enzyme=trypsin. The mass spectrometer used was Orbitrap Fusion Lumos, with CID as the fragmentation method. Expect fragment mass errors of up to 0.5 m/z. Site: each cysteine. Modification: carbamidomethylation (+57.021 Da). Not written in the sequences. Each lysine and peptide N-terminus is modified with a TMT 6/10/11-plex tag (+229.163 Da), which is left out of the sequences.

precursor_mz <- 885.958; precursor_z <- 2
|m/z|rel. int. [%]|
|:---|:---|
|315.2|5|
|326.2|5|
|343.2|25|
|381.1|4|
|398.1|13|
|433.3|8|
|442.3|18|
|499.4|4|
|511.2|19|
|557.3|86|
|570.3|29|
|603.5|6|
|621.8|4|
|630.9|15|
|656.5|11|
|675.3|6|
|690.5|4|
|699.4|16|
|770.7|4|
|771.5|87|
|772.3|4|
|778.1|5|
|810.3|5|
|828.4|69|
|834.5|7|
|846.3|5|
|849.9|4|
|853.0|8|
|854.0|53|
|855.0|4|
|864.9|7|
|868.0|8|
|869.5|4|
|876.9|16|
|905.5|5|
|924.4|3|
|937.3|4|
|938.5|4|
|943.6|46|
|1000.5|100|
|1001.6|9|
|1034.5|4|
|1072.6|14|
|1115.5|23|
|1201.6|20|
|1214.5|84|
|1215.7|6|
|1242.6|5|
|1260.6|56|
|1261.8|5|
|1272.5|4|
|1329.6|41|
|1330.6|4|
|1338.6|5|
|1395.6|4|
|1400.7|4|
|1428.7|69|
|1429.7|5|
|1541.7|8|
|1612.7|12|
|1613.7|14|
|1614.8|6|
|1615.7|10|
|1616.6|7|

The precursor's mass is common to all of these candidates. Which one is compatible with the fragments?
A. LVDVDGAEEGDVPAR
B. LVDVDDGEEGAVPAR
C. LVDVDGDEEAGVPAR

Option C, LVDVDGDEEAGVPAR. How many b and y ions match? 12 for A, 16 for B and 18 for C.

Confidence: firm
Labelled peaks: 315.2 a1; 326.2 y3-NH3; 343.2 y3 or b1; 442.3 b2 or y4; 499.4 y5; 557.3 b3; 570.3 y6; 656.5 b4; 699.4 y7; 771.5 b5; 772.3 b5 M+1; 828.4 y8; 876.9 prec-H2O 2+; 943.6 y9 or b7; 1000.5 y10; 1001.6 y10 M+1; 1072.6 b8; 1115.5 y11; 1201.6 b9; 1214.5 y12; 1215.7 y12 M+1; 1272.5 b10; 1329.6 y13; 1330.6 y13 M+1; 1400.7 a12; 1428.7 y14; 1429.7 y14 M+1